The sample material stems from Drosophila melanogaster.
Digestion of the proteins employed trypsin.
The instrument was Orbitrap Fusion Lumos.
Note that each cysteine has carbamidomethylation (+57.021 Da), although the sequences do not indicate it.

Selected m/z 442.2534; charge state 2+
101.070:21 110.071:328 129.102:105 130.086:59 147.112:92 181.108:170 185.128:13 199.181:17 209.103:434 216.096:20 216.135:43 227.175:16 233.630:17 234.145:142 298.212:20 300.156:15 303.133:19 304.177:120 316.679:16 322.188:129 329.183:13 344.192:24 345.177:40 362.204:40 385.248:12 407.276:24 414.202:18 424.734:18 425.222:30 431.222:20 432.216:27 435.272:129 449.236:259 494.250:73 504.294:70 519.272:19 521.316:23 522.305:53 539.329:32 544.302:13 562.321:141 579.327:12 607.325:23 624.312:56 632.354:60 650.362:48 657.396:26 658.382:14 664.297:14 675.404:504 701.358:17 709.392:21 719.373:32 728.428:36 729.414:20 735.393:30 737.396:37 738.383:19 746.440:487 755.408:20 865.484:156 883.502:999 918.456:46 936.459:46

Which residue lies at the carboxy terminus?
Lysine, K.

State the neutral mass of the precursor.
882.492 Da, where the mass equals 2 times (m/z − 1.00728).

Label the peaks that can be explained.
101.070,imm Q
110.071,imm H
129.102,y1-H2O
130.086,y1-NH3
147.112,y1
181.108,a2
185.128,int(AL)
199.181,int(LI-CO)
209.103,b2
216.096,int(SQ)
216.135,y2-H2O
227.175,int(LI)
234.145,y2
298.212,int(ALI)
304.177,b3-H2O
316.679,b6-H2O++
322.188,b3
329.183,int(ISQ)
344.192,y3-H2O
345.177,y3-NH3
362.204,y3
385.248,int(ALIS)
407.276,a4
431.222,y4-H2O
435.272,b4
449.236,y4
504.294,b5-H2O
522.305,b5
562.321,y5
632.354,b6-H2O
650.362,b6
657.396,y6-H2O
658.382,y6-NH3
675.404,y6
728.428,y7-H2O
729.414,y7-NH3
737.396,b7
746.440,y7
883.502,precursor

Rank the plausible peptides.
HALISQSK (secure)

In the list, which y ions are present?
y1, y2, y3, y4, y5, y6 and y7.